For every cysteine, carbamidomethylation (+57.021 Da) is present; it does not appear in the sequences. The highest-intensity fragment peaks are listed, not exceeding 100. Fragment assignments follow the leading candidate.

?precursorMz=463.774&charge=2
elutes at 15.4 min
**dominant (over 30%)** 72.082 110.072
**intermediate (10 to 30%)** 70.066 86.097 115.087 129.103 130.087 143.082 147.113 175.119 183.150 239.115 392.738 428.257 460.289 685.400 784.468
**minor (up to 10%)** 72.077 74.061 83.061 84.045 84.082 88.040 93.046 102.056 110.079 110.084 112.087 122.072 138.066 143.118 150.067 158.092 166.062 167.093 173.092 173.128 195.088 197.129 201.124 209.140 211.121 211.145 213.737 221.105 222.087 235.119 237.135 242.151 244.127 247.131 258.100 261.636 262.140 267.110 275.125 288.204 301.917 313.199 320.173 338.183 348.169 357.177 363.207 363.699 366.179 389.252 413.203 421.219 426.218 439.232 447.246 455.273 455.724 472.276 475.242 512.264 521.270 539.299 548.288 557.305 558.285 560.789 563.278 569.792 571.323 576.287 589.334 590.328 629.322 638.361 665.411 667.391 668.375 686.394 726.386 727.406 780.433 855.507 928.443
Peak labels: 147.113 (y1); 262.140 (y2); 472.276 (y4); 685.400 (y6); 784.468 (y7); 392.738 (y7^2); 855.507 (y8); 428.257 (y8^2); 143.082 (b2); 242.151 (b3); 455.273 (b5); 665.411 (b7); 780.433 (b8); 129.103 (y1-H2O); 130.087 (y1-NH3); 244.127 (y2-H2O); 667.391 (y6-H2O); 668.375 (y6-NH3); 115.087 (a2); 313.199 (VGR internal); 70.066 (imm P); 72.082 (imm V); 84.082 (imm K-NH3); 86.097 (imm L/I); 88.040 (imm D); 112.087 (imm R-NH3)
Plausible peptides:
- AAVGRPLDK, 99%
Modifications: none
Monoisotopic mass: 925.5345 Da
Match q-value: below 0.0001
Measured neutral mass: 925.533 Da
Order not shown by the fragments: G4-R5, P6-L7
Likely interfering peptide: THVTHHPISDHEATLR/4 at m/z 463.49, with 175.119 (y1); 239.115 (b2); 288.204 (y2); 338.183 (b3); 389.252 (y3); 439.232 (b4); 460.289 (y4); 576.287 (b5); 589.334 (y5); 726.386 (y6); 928.443 (y8)

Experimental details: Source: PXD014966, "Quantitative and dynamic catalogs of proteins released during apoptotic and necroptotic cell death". The sample was obtained from Homo sapiens. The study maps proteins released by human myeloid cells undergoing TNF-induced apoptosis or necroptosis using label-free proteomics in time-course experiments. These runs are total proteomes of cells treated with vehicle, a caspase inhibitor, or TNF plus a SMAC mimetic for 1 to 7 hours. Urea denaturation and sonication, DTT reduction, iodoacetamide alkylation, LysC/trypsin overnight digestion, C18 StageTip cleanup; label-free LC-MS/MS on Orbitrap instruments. The sample: treatment: vehicle (DMSO); time: 7 h; method: label-free. Proteolysis: trypsin. Note that fragmentation was by HCD.